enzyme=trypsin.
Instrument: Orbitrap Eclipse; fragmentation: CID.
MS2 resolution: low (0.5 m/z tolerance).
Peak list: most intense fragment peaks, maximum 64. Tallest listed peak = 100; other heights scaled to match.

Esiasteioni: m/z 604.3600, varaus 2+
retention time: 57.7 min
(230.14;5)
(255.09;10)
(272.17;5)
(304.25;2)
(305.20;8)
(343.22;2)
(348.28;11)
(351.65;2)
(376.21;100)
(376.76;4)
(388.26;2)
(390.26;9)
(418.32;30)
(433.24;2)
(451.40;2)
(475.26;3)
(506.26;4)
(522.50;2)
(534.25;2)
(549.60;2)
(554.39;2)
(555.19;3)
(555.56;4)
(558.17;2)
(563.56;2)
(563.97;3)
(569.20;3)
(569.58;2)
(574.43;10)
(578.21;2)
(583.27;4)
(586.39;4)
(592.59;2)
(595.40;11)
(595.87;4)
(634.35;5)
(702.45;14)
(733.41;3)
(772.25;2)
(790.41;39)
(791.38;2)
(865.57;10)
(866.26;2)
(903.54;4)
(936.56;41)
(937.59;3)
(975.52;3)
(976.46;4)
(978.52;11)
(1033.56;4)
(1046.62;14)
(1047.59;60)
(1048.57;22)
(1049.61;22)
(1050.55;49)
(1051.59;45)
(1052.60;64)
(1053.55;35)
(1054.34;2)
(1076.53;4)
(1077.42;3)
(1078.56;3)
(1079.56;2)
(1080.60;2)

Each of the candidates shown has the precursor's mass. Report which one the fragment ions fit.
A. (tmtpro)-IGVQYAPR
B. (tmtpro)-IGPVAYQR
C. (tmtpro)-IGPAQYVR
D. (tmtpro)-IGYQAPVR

Option A. How many b and y ions match? 13 for A, 5 for B, 5 for C and 5 for D.

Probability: 99%
Labelled peaks: y(2)-NH3 (255.09) | y(2) (272.17) | y(3) (343.22) | a(1) (390.26) | b(1) (418.32) | b(2) (475.26) | y(4) (506.26) | b(3) (574.43) | precursor-H2O²⁺ (595.40) | y(5) (634.35) | b(4) (702.45) | y(6) (733.41) | y(7) (790.41) | y(7) 13C (791.38) | b(5) (865.57) | b(6) (936.56) | b(6) 13C (937.59) | b(7) (1033.56)